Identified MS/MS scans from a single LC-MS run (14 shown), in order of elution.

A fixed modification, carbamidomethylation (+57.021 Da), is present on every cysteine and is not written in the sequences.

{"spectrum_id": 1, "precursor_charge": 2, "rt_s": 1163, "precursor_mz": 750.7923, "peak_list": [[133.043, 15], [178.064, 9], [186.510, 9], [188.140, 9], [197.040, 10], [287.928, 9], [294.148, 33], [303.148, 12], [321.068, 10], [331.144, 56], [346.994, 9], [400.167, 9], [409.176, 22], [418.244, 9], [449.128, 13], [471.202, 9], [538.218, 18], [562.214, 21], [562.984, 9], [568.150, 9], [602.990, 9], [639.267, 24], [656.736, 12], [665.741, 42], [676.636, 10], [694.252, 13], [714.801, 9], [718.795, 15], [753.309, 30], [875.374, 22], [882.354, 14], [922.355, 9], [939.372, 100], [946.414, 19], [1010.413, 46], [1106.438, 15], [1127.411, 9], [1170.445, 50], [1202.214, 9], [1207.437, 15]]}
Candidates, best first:
1. LGCCAGENTEDM(ox)K | 99%
Modifications: oxidation on M12 | Elemental formula: C56H93N17O25S3 | Bond coverage: 11 of 12 | Measured neutral mass: 1499.570 Da | Order not fixed by the main ion series: M12-K13
Ion assignments: 133.04 [immonium C(cam)], 294.15 [y2], 303.15 [a3], 321.07 [int. CC], 331.14 [b3], 409.18 [y3], 449.13 [int. GCCA], 538.22 [y4], 562.21 [b5], 639.27 [y5], 656.74 [y11-H2O++], 665.74 [y11++], 694.25 [y12++], 718.80 [prec-CH4SO++], 753.31 [y6], 875.37 [y8-CH4SO], 882.35 [y7], 922.36 [y8-NH3], 939.37 [y8], 946.41 [y9-CH4SO], 1010.41 [y9], 1106.44 [y10-CH4SO], 1170.45 [y10], 1207.44 [b11]

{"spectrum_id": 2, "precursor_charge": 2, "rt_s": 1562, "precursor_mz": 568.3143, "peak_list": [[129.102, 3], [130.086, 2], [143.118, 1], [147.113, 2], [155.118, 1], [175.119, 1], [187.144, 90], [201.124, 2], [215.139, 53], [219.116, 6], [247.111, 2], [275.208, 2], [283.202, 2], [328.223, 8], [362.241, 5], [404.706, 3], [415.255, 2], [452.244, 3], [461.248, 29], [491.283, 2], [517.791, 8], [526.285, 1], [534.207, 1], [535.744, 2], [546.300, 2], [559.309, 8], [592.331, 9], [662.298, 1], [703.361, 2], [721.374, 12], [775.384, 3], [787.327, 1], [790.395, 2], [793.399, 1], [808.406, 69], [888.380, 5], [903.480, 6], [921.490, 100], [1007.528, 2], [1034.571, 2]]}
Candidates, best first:
1. TLLSETESKK | 99%
Modifications: none | Elemental formula: C48H86N12O19 | Bond coverage: 9 of 9 | Measured neutral mass: 1134.614 Da | Order not fixed by the main ion series: none
Ion assignments: 129.10 [y1-H2O], 130.09 [y1-NH3], 147.11 [y1], 187.14 [a2], 201.12 [int. LS], 215.14 [b2], 275.21 [y2], 328.22 [b3], 362.24 [y3], 404.71 [y7++], 415.26 [b4], 452.24 [y8-H2O++], 461.25 [y8++], 491.28 [y4], 517.79 [y9++], 526.29 [b5-H2O], 559.31 [prec-H2O++], 592.33 [y5], 703.36 [y6-H2O], 721.37 [y6], 790.40 [y7-H2O], 808.41 [y7], 903.48 [y8-H2O], 921.49 [y8], 1034.57 [y9]

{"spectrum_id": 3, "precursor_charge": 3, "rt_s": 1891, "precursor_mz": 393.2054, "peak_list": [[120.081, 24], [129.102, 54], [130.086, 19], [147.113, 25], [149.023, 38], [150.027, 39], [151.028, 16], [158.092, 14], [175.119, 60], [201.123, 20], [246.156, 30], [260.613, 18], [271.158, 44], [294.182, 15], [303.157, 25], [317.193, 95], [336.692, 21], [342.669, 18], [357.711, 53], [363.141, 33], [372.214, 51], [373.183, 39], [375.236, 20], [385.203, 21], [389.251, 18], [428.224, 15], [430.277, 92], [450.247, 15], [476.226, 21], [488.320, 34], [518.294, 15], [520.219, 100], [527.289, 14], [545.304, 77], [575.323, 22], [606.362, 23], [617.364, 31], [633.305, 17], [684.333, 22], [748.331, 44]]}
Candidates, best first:
1. TRDM(ox)IDIAAR | 99%
Modifications: oxidation on M4 | Elemental formula: C47H84N16O17S | Bond coverage: 7 of 9 | Measured neutral mass: 1176.594 Da | Order not fixed by the main ion series: T1-D3
Ion assignments: 158.09 [y1-NH3], 175.12 [y1], 246.16 [y2], 260.61 [b4++], 317.19 [y3], 373.18 [b3], 430.28 [y4], 520.22 [b4], 527.29 [y5-H2O], 545.30 [y5], 633.31 [b5], 684.33 [b6-CH4SO], 748.33 [b6]

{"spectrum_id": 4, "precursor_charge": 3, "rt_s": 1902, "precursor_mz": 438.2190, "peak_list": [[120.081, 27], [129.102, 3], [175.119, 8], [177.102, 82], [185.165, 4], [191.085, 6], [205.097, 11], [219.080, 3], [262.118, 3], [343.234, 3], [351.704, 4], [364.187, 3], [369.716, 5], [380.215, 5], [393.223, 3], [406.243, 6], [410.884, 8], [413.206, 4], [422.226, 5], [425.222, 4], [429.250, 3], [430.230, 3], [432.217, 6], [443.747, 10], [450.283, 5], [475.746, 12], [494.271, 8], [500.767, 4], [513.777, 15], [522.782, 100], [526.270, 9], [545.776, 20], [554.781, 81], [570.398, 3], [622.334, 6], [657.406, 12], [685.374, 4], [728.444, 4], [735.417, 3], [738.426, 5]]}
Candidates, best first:
1. GFGTTM(ox)GNSLRR | 99%
Modifications: oxidation on M6 | Elemental formula: C53H89N19O18S | Bond coverage: 6 of 11 | Measured neutral mass: 1311.635 Da | Order not fixed by the main ion series: G1-F2, G7-R11
Ion assignments: 120.08 [immonium F], 175.12 [y1], 177.10 [a2], 205.10 [b2], 262.12 [b3], 351.70 [y6++], 393.22 [y7-CH4SO++], 425.22 [y7++], 432.22 [prec-H2O+++], 443.75 [y8-CH4SO++], 475.75 [y8++], 494.27 [y9-CH4SO++], 522.78 [y10-CH4SO++], 526.27 [y9++], 545.78 [y10-H2O++], 554.78 [y10++], 685.37 [y6-NH3]

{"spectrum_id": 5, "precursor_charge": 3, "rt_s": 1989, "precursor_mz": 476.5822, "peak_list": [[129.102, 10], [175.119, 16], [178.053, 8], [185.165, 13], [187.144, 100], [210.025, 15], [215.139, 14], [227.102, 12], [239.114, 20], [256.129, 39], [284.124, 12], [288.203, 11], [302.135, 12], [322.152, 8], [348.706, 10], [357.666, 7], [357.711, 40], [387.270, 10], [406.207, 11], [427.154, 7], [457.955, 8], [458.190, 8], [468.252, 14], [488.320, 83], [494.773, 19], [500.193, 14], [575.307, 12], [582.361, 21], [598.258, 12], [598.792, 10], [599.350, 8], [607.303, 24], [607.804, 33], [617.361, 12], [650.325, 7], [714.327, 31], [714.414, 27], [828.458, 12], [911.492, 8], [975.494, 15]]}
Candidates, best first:
1. TITHM(ox)NPETVIR | 99%
Modifications: oxidation on M5 | Elemental formula: C60H102N18O20S | Bond coverage: 9 of 11 | Measured neutral mass: 1426.725 Da | Order not fixed by the main ion series: T1-I2, T3-H4
Ion assignments: 175.12 [y1], 187.14 [a2], 215.14 [b2], 227.10 [int. PE], 239.11 [int. TH], 288.20 [y2], 348.71 [y6-H2O++], 357.67 [b6++], 357.71 [y6++], 387.27 [y3], 488.32 [y4], 500.19 [int. THM(ox)N], 575.31 [y10-CH4SO++], 598.79 [y10-NH3++], 599.35 [y5-H2O], 607.30 [y10++], 607.80 [y10++ iso1], 617.36 [y5], 650.33 [b6-CH4SO], 714.33 [b6], 714.41 [y6], 828.46 [y7], 911.49 [y8-CH4SO], 975.49 [y8]

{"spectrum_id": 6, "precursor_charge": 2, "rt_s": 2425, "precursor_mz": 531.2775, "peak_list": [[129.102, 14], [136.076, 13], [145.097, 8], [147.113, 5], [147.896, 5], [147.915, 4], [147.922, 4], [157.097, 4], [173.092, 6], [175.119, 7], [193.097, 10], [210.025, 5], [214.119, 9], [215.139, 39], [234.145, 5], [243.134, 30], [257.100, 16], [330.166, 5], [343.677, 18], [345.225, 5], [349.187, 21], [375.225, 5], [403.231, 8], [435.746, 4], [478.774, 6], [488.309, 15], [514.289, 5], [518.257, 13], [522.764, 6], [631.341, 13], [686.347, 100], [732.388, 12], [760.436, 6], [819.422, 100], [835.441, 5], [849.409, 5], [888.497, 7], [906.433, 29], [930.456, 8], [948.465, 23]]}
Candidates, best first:
1. IESTIDIDR | 99%
Modifications: none | Elemental formula: C44H76N12O18 | Bond coverage: 7 of 8 | Measured neutral mass: 1060.540 Da | Order not fixed by the main ion series: I7-D8
Ion assignments: 175.12 [y1], 215.14 [a2], 243.13 [b2], 330.17 [b3], 403.23 [y3], 518.26 [y4], 522.76 [prec-NH3++], 631.34 [y5], 732.39 [y6], 819.42 [y7], 930.46 [y8-H2O], 948.47 [y8]
Probable second peptide in the scan: GVGYPEDIGR (2+, m/z 531.76): 157.10 [b2], 214.12 [b3], 345.23 [y3], 686.35 [y6], 849.41 [y7], 906.43 [y8]

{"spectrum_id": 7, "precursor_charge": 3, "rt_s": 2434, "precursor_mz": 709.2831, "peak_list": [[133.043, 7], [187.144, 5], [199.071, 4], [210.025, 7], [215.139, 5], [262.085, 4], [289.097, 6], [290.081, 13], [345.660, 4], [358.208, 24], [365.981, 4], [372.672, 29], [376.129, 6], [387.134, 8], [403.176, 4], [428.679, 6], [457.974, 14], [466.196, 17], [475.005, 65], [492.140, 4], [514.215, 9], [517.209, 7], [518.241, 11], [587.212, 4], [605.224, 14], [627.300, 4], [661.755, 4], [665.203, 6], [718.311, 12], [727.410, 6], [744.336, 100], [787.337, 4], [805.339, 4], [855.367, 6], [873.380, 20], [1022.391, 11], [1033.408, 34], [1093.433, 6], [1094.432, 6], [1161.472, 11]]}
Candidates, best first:
1. ITDDCISCGACEPECPNK | 99%
Modifications: only the fixed ones | Elemental formula: C82H132N24O34S4 | Bond coverage: 11 of 17 | Measured neutral mass: 2124.827 Da | Order not fixed by the main ion series: I1-T2, D3-C5, P13-E14, P16-K18
Ion assignments: 133.04 [immonium C(cam)], 187.14 [a2], 215.14 [b2], 262.09 [int. CE-CO], 289.10 [int. CGA], 290.08 [int. CE], 358.21 [y3], 372.67 [y6++], 376.13 [int. SCGA], 387.13 [int. CEP], 428.68 [y7-NH3++], 492.14 [int. TDDC], 517.21 [y8++], 518.24 [y4], 587.21 [b5-H2O], 605.22 [b5], 718.31 [b6], 744.34 [y6], 787.34 [b7-H2O], 805.34 [b7], 855.37 [y7-H2O], 873.38 [y7], 1022.39 [b9], 1033.41 [y8], 1093.43 [b10], 1094.43 [b10 iso1], 1161.47 [y10]

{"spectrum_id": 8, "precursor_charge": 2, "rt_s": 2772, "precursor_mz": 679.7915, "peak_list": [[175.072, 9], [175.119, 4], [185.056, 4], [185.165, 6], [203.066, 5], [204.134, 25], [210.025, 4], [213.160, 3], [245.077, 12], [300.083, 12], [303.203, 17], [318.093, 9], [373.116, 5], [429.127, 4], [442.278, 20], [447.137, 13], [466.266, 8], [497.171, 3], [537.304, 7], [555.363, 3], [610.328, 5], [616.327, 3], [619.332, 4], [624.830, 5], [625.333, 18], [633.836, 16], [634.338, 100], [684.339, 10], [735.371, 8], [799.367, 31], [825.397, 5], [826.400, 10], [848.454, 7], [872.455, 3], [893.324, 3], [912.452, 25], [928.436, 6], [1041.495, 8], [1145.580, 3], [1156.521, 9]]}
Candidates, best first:
1. DSDELDM(ox)AYVGK | 99%
Modifications: oxidation on M7 | Elemental formula: C56H87N13O24S | Bond coverage: 9 of 11 | Measured neutral mass: 1357.568 Da | Order not fixed by the main ion series: D1-S2, G11-K12
Ion assignments: 175.07 [a2], 185.06 [b2-H2O], 203.07 [b2], 204.13 [y2], 245.08 [int. DE], 300.08 [b3-H2O], 303.20 [y3], 318.09 [b3], 429.13 [b4-H2O], 447.14 [b4], 466.27 [y4], 497.17 [int. DM(ox)AY], 537.30 [y5], 684.34 [y6], 735.37 [y7-CH4SO], 799.37 [y7], 848.45 [y8-CH4SO], 893.32 [b8], 912.45 [y8], 1041.50 [y9], 1156.52 [y10]

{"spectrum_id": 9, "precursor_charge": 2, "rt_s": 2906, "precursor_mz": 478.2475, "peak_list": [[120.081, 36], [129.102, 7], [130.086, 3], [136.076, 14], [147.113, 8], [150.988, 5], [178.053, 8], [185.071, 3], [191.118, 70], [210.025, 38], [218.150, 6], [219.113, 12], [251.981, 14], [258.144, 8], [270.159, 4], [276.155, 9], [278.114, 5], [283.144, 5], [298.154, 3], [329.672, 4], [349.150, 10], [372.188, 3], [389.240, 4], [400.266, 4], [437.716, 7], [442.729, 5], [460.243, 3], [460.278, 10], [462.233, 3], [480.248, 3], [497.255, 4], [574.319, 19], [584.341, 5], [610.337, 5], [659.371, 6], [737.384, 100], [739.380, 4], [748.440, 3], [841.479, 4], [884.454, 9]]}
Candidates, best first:
1. AFYNALEK | 99%
Modifications: none | Elemental formula: C45H66N10O13 | Bond coverage: 7 of 7 | Measured neutral mass: 954.480 Da | Order not fixed by the main ion series: none
Ion assignments: 120.08 [immonium F], 129.10 [y1-H2O], 130.09 [y1-NH3], 136.08 [immonium Y], 147.11 [y1], 191.12 [a2], 219.11 [b2], 258.14 [y2-H2O], 276.16 [y2], 278.11 [int. YN], 349.15 [int. YNA], 389.24 [y3], 442.73 [y7++], 460.28 [y4], 462.23 [int. YNAL], 574.32 [y5], 737.38 [y6], 884.45 [y7]

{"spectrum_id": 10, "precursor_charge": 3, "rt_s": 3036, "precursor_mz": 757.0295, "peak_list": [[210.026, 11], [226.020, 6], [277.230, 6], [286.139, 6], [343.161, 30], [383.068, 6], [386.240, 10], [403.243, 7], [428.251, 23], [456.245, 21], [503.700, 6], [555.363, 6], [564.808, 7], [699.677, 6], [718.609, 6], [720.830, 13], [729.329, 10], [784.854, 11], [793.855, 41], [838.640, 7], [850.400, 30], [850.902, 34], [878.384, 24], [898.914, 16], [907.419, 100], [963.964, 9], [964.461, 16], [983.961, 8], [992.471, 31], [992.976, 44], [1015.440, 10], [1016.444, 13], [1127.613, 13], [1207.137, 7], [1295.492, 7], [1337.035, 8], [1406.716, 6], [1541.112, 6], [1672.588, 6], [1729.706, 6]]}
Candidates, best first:
1. GDLGINIEQNTVHGSDSAENAK | 90%
Modifications: none | Elemental formula: C92H149N29O38 | Bond coverage: 9 of 21 | Measured neutral mass: 2268.067 Da | Order not fixed by the main ion series: G1-D2, Q9-V12, G14-K22
Ion assignments: 286.14 [b3], 343.16 [b4], 428.25 [a5], 456.25 [b5], 699.68 [y20+++], 729.33 [y14++], 784.85 [y15-H2O++], 793.86 [y15++], 850.40 [y16++], 850.90 [y16++ iso1], 878.38 [y9], 898.91 [y17-NH3++], 907.42 [y17++], 963.96 [y18++], 964.46 [y18++ iso1], 983.96 [y19-NH3++], 992.47 [y19++], 992.98 [y19++ iso1], 1015.44 [y10]

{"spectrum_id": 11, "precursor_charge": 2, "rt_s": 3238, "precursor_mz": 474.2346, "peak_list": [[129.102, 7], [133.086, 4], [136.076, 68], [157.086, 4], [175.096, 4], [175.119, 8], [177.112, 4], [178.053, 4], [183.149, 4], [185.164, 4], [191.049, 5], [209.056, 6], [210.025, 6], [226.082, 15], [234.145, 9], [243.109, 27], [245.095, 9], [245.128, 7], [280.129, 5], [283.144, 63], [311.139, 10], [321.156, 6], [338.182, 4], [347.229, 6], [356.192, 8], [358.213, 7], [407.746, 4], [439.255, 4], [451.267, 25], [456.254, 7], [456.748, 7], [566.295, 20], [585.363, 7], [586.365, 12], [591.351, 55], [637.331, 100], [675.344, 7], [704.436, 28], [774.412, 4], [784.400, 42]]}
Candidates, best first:
1. YFADIYR | 99%
Modifications: none | Elemental formula: C46H62N10O12 | Bond coverage: 6 of 6 | Measured neutral mass: 946.455 Da | Order not fixed by the main ion series: none
Ion assignments: 136.08 [immonium Y], 175.12 [y1], 283.14 [a2], 311.14 [b2], 321.16 [y2-NH3], 338.18 [y2], 451.27 [y3], 566.30 [y4], 637.33 [y5], 784.40 [y6]
Probable second peptide in the scan: NQLPFISK (2+, m/z 473.77): 234.15 [y2], 243.11 [b2], 347.23 [y3], 356.19 [b3], 591.35 [y5], 704.44 [y6]

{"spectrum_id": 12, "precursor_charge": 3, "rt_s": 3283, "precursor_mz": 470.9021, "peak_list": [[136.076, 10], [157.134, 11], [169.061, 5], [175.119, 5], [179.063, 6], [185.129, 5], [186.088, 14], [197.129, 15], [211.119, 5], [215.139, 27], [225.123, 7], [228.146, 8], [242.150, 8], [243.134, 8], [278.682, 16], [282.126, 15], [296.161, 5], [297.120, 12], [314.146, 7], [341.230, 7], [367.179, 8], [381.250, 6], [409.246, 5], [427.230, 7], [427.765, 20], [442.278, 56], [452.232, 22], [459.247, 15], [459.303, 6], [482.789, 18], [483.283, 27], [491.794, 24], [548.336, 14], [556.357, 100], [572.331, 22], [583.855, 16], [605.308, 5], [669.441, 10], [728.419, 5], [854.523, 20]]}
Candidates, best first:
1. QNYYNGVIFHR | 90%
Modifications: none | Elemental formula: C65H91N19O17 | Bond coverage: 4 of 10 | Measured neutral mass: 1409.684 Da | Order not fixed by the main ion series: Q1-N5, G6-V7, F9-H10
Ion assignments: 136.08 [immonium Y], 175.12 [y1], 459.25 [y3], 572.33 [y4], 728.42 [y6]
Probable second peptide in the scan: ELALQGQIPGVRK (3+, m/z 470.28): 243.13 [b2], 459.30 [y4], 556.36 [y5], 669.44 [y6], 854.52 [y8]

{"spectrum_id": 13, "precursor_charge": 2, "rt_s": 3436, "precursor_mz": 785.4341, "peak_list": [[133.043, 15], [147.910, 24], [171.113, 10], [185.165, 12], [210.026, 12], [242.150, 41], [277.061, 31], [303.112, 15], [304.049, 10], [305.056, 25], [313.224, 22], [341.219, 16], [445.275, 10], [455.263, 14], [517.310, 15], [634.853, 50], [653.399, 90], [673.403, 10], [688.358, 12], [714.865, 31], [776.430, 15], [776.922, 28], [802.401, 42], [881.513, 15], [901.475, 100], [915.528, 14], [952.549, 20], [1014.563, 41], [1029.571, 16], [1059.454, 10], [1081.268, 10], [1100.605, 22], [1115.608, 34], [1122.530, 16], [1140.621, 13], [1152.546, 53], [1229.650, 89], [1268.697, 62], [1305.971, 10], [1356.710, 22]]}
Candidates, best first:
1. IGAVNTIVNENGQLK | 99%
Modifications: none | Elemental formula: C67H116N20O23 | Bond coverage: 9 of 14 | Measured neutral mass: 1568.854 Da | Order not fixed by the main ion series: I1-G2, E10-N11, G12-K15
Ion assignments: 171.11 [b2], 242.15 [b3], 313.22 [a4], 341.22 [b4], 445.28 [y4], 455.26 [b5], 688.36 [y6], 776.43 [prec-H2O++], 776.92 [prec-NH3++], 802.40 [y7], 901.48 [y8], 1014.56 [y9], 1115.61 [y10], 1229.65 [y11]
Probable second peptide in the scan: AACPAANIEGVTLQR (2+, m/z 785.91): 303.11 [b3], 517.31 [y4], 673.40 [y6], 915.53 [y8], 1029.57 [y9], 1100.61 [y10], 1268.70 [y12]

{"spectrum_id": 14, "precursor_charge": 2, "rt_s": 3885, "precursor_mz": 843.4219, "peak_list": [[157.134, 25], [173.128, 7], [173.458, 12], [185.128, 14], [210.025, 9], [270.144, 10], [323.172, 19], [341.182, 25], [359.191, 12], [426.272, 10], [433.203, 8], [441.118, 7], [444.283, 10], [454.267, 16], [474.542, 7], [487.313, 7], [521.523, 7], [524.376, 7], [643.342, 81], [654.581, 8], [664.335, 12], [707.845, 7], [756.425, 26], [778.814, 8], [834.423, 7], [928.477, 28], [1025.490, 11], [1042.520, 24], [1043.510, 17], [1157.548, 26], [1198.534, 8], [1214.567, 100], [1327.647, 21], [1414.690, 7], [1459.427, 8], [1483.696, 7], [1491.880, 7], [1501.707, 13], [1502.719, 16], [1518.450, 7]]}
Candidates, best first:
1. AISSLGDNGDLPLEER | 99%
Modifications: none | Elemental formula: C70H116N20O28 | Bond coverage: 10 of 15 | Measured neutral mass: 1684.829 Da | Order not fixed by the main ion series: A1-I2, G9-D10, P12-L13, E14-R16
Ion assignments: 157.13 [a2], 185.13 [b2], 341.18 [b4-H2O], 359.19 [b4], 433.20 [y3], 454.27 [b5-H2O], 643.34 [y5], 664.34 [y12++], 707.85 [y13++], 756.43 [y6], 834.42 [prec-H2O++], 928.48 [y8], 1025.49 [b11-H2O], 1042.52 [y9], 1043.51 [b11], 1157.55 [y10], 1214.57 [y11], 1327.65 [y12], 1414.69 [y13], 1483.70 [y14-H2O], 1501.71 [y14], 1502.72 [y14 iso1]

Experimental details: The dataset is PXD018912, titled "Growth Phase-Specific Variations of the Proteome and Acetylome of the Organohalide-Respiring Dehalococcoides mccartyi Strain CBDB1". The sample comes from Dehalococcoides mccartyi CBDB1. Urea lysis with freeze/thaw and sonication, DTT/IAA, trypsin digestion, C18 desalting; acetyl-lysine peptides enriched with PTMScan antibody beads; nanoLC C18 100 min gradient, Orbitrap Fusion or Q Exactive HF, HCD data-dependent acquisition. Sample details: strain: CBDB1; material: cells; medium: carbonate-buffered synthetic medium with acetate, hydrogen and 1,2,3-trichlorobenzene. The proteins underwent trypsin digestion.